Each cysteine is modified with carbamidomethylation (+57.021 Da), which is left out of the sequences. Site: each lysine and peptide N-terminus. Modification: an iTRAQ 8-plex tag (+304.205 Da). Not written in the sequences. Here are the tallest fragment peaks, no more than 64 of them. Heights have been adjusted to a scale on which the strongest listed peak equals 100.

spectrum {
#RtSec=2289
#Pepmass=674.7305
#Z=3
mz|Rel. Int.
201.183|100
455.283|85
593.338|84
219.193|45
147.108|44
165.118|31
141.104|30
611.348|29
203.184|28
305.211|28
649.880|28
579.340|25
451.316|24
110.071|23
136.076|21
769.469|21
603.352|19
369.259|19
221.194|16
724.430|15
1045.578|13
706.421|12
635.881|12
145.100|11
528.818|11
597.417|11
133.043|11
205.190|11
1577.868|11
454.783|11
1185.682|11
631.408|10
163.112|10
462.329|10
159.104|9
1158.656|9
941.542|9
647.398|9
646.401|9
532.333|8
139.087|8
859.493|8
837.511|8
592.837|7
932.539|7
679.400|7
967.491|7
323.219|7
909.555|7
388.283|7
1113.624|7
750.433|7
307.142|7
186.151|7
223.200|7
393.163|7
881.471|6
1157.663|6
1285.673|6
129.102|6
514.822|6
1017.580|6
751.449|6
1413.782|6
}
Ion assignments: 451.32 y1 +K | 611.35 y2 +C | 724.43 y3 +L | 837.51 y4 +L | 1113.62 y6 +FE | 1285.67 y8 +GD | 369.26 b1++ +K | 909.56 b3 +GD | 455.28 b3++ | 528.82 b4++ +F | 593.34 b5++ +E | 649.88 b6++ +L | 706.42 b7++ +L | 133.04 immonium C(cam) | 305.21 cleaved tag
Candidates:
- KGDFELLCK (confidence 99%)
Modified residues: only the fixed ones
Precursor mass error: -2.5 ppm
Backbone bonds with an ion: 7 of 8
Observed mass: 2021.170 Da
Residues the ladder does not order: G2-D3

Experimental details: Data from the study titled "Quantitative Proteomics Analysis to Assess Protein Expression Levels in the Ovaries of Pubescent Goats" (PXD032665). Source organism: Capra hircus. Conditions of this sample: strain: Anhui white goat; material: ovary; itraq mix: prepubertal and pubertal ovaries. Proteins were subjected to digestion with trypsin. Measurements were performed with Q Exactive HF as the instrument.